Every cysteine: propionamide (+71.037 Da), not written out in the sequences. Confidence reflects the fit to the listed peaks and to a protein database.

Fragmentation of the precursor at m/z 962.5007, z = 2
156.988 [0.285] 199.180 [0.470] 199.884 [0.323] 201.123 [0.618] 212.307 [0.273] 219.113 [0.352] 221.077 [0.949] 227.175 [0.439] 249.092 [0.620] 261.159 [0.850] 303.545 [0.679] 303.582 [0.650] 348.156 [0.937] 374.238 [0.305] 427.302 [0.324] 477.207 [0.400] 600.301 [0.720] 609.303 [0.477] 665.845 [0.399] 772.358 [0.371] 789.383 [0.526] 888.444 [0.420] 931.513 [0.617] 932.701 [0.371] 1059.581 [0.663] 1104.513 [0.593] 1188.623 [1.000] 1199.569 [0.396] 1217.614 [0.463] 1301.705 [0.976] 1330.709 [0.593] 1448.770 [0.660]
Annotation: 221.077: y2+ +SD | 219.113: b2+ +FA | 348.156: b3+ +E | 789.383: b7+ | 888.444: b8+ +V | 1104.513: b10+ +DT | 1217.614: b11+ +I | 1330.709: b12+ +L | 772.358: b7-NH3+
Proposed peptide: FAEVENVVDTILFLLSD (prob. 99%)
Formula: C89H138N18O29
Precursor mass error: -0.4 ppm
Cleavages seen: 8 of 16
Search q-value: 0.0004
Protein match: L-xylulose reductase (DCXR, Q1JP75)
Protein's organism: Bos taurus
Termini: one end was not made by the enzyme

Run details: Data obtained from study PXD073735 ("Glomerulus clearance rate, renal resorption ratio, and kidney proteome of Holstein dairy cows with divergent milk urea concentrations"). The biological material was derived from Bos taurus. The sample: strain: German Holstein; material: kidney cortex and medulla; medium: total mixed ration, 15% crude protein. Digested with trypsin. Tandem mass spectra were obtained on Q Exactive HF.